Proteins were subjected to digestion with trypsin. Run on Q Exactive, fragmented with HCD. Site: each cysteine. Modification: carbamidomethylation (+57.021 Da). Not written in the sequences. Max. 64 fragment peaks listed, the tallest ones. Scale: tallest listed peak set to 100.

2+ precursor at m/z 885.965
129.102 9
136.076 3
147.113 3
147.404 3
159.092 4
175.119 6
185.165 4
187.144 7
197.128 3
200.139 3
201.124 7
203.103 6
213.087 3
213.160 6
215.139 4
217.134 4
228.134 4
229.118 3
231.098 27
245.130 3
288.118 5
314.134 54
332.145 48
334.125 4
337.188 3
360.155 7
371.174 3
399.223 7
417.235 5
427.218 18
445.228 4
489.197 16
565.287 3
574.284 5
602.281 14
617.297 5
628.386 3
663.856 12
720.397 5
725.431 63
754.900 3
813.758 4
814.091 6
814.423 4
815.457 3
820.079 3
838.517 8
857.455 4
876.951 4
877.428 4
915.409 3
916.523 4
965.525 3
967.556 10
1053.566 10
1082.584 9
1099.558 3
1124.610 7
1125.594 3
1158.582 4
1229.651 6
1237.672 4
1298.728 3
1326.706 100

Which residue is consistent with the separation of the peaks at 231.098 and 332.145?
A residue mass of 101.048, that of threonine (T), matches the observed gap of 101.047.

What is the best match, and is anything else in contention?
#1 TETIPFDEIPGPVSLR [0.99]

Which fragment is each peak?
175.119 y1 | 725.431 y7 | 838.517 y8 | 967.556 y9 | 1082.584 y10 | 1229.651 y11 | 1326.706 y12 | 663.856 y12 2+ | 720.397 y13 2+ | 231.098 b2 | 332.145 b3 | 445.228 b4 | 213.087 b2-H2O | 314.134 b3-H2O | 427.218 b4-H2O | 915.409 b8-H2O | 203.103 a2 | 417.235 a4 | 187.144 int. TI-CO | 197.128 int. PV | 201.124 int. SL | 215.139 int. TI | 217.134 int. PF-CO | 245.130 int. PF | 360.155 int. PFD | 489.197 int. PFDE | 602.281 int. PFDEI

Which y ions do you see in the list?
y1, y7, y8, y9, y10, y11, y12 and y13.

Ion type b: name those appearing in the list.
b2, b3 and b4.

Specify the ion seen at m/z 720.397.
m/z 720.397 = y13 2+; the last 13 residues (IPFDEIPGPVSLR), charge 2+.

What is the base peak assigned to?
Peak m/z 1326.706 -> y12: the last 12 residues (PFDEIPGPVSLR), charge 1+.